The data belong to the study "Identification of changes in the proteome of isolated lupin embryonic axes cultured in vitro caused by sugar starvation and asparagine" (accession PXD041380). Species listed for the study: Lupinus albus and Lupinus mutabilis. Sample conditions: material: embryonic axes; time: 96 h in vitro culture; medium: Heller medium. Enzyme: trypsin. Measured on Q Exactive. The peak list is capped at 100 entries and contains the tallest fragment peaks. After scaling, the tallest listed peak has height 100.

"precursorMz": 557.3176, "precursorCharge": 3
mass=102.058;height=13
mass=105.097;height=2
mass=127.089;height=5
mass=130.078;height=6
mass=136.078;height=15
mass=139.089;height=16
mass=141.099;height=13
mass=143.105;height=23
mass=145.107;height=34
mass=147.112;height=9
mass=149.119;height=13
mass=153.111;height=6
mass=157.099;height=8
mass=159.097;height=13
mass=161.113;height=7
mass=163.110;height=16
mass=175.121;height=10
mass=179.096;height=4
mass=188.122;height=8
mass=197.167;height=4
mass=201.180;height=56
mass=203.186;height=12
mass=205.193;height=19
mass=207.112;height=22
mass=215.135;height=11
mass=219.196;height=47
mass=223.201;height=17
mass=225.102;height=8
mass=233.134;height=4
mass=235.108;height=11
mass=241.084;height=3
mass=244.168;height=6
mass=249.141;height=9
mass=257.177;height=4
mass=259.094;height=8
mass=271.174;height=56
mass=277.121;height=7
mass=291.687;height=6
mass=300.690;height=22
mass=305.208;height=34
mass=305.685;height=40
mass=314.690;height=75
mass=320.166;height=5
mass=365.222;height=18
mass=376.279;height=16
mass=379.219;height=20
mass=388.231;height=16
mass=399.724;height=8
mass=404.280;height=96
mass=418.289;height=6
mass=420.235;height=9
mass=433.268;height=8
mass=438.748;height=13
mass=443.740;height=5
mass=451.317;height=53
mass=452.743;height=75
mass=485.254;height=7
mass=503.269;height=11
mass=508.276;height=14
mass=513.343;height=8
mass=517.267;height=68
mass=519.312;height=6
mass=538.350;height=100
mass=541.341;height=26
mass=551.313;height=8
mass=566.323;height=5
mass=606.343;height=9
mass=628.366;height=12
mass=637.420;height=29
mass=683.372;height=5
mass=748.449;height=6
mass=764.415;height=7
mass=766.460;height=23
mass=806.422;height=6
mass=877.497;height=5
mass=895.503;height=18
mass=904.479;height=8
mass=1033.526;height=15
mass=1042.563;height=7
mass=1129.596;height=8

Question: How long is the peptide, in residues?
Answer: Peptide length = 9 residues.

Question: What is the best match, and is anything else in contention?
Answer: [+304.2054]-VHSFEEVSK[+304.2054] [almost certain]

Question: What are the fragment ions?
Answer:
mz,ion
538.350,y2+
404.280,b1+
452.743,b5++
314.690,b3++
517.267,b6++
271.174,b2++
451.317,y1+
305.685,b3-H2O++
637.420,y3+
541.341,b2+
766.460,y4+
207.112,int(SF-CO)
379.219,b4-H2O++
895.503,y5+
388.231,b4++
1033.526,b6+
628.366,b3+
235.108,int(SF)
1129.596,y7+
551.313,parent-H2O+++
904.479,b5+
513.343,a2+
259.094,int(EE)
1042.563,y6+
748.449,y4-H2O+
443.740,b5-H2O++
877.497,y5-H2O+
241.084,int(EE-H2O)